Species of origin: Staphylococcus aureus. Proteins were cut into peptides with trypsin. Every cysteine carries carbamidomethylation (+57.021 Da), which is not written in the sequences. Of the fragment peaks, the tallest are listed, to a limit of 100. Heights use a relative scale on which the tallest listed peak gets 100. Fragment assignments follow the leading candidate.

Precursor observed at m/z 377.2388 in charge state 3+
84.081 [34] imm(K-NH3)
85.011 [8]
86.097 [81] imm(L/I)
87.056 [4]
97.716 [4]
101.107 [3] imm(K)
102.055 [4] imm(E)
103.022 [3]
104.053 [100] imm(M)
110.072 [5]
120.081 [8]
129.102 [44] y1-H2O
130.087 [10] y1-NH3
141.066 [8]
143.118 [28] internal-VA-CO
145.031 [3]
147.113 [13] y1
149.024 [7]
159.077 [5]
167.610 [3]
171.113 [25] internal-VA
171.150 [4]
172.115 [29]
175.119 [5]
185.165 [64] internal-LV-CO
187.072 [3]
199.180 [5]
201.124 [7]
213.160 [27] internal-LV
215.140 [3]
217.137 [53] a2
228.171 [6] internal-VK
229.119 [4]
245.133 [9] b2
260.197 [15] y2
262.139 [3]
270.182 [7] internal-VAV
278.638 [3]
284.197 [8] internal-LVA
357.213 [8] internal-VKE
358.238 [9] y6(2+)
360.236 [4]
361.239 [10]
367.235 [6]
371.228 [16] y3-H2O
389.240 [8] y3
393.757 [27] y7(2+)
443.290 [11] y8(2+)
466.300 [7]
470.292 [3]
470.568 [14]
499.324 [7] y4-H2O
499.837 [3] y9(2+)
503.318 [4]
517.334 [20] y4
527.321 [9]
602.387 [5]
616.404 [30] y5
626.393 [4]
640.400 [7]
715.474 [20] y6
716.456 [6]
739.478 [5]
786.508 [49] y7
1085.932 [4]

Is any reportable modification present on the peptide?
Negative.

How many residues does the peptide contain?
Residues: 10.

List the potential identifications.
* MLVAVVKELK, 99%

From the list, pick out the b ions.
b2.

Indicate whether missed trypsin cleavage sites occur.
The count is 1, after K7.